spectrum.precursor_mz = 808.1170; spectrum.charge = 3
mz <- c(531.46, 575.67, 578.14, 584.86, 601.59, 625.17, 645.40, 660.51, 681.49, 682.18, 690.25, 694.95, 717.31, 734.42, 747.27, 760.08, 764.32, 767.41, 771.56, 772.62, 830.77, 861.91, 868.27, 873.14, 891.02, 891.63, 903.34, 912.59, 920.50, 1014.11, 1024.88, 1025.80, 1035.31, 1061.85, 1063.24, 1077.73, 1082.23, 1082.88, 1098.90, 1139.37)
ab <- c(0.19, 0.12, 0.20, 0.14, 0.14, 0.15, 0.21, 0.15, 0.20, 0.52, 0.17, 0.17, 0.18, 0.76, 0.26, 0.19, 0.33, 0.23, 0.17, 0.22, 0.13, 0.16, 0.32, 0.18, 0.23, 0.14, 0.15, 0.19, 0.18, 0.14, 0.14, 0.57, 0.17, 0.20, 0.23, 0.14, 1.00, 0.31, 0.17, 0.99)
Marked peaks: no assignments
Peptide candidates: unassigned
Precursor neutral mass: 2421.329 Da

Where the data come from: The material is from Homo sapiens. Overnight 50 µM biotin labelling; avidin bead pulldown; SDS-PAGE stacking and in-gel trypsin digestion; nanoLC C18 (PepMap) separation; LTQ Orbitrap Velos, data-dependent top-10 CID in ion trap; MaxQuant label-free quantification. Sample details: strain: MDA-MB-231; material: cells; extract: avidin pulldown of biotinylated proteins. Proteins were cut into peptides with trypsin. Instrument of acquisition: LTQ Orbitrap Velos. Fragment tolerance: 0.5 m/z.